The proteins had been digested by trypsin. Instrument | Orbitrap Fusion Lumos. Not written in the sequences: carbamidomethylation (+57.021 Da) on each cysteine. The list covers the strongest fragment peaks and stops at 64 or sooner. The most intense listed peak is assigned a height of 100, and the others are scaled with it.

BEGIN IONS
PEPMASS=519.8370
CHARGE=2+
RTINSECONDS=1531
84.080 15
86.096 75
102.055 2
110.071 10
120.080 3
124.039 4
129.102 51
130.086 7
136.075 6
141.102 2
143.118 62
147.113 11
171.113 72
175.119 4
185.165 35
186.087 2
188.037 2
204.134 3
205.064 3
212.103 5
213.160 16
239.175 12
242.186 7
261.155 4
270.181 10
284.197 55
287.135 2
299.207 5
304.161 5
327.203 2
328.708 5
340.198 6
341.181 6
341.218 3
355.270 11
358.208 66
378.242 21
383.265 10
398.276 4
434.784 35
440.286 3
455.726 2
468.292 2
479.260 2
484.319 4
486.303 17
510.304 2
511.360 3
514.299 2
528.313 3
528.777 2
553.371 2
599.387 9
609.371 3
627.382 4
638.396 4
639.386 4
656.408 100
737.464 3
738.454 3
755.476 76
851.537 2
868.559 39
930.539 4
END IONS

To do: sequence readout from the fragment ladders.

Neutral precursor mass: 1037.659 Da, from m/z 519.8370 at charge 2+.

y ladder as read from the C-terminus, with water plus a proton (19.018) as the base:
y1 147.113: +128.095 = K
y2 261.155: +114.042 = N
y3 358.208: +97.053 = P
y4 486.303: +128.095 = K
y5 599.387: +113.084 = L/I
y6 656.408: +57.021 = G
y7 755.476: +99.068 = V
y8 868.559: +113.083 = L/I
Last y -> MH+ (whole peptide): 170.11 = a gap that may be A + V, or G + L/I (this step gives no order)

Take a proton (1.007) as the start and read the b series from the N-terminus:
b2 171.113: +170.106 = a gap that may be A + V, or G + L/I (this step gives no order)
b3 284.197: +113.084 = L/I
b4 383.265: +99.068 = V
b5 440.286: +57.021 = G
b6 553.371: +113.085 = L/I

So far the sequence reads [gap 170.106]LVGLKPNK, with masses in place of the unread parts. Any L could be I.

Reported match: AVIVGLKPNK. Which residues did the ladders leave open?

AV weighs 170.106, for the gap of 170.106.
Whole peptide: calculated 1037.660 Da, measured 1037.659.

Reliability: almost certain, 99%
Peak labels:
147.113	y1 +K
261.155	y2 +N
358.208	y3 +P
486.303	y4 +K
599.387	y5 +L
656.408	y6 +G
328.708	y6++
755.476	y7 +V
378.242	y7++
868.559	y8 +I
434.784	y8++
484.319	y9++ +V
171.113	b2 +AV
284.197	b3 +I
383.265	b4 +V
440.286	b5 +G
553.371	b6 +L
129.102	y1-H2O
130.086	y1-NH3
340.198	y3-H2O
341.181	y3-NH3
468.292	y4-H2O
639.386	y6-NH3
738.454	y7-NH3
851.537	y8-NH3
143.118	a2
355.270	a4
185.165	int. VI-CO
212.103	int. PN
213.160	int. VI
242.186	int. LK
270.181	int. IVG
299.207	int. GLK
398.276	int. VGLK
84.080	Imm-K-NH3
86.096	Imm-L/I